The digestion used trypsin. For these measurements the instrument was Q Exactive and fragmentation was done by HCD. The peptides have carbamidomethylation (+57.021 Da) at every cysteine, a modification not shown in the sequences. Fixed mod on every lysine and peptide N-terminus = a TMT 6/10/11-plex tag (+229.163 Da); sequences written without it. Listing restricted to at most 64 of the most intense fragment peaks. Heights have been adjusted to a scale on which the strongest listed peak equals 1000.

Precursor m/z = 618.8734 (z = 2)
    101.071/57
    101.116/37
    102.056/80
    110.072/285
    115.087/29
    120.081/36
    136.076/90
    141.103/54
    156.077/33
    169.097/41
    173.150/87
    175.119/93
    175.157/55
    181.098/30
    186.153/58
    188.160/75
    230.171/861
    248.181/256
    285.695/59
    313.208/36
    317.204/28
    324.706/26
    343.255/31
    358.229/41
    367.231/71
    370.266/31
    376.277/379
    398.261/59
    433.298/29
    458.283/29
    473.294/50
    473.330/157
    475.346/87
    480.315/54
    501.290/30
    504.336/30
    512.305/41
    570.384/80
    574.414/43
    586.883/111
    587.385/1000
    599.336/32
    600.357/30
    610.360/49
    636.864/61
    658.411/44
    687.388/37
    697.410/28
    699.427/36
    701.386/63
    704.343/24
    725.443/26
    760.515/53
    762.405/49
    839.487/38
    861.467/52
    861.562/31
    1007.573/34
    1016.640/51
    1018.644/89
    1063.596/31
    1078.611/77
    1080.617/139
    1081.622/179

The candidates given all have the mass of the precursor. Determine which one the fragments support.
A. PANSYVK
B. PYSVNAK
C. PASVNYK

PANSYVK, candidate A.

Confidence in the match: strong, 95%
Fragment ions: 376.277 = y1, 475.346 = y2, 725.443 = y4, 839.487 = y5, 398.261 = b2, 512.305 = b3, 599.336 = b4, 762.405 = b5, 861.467 = b6, 370.266 = a2, 610.360 = precursor-NH3 2+, 136.076 = imm Y, 230.171 = intact tag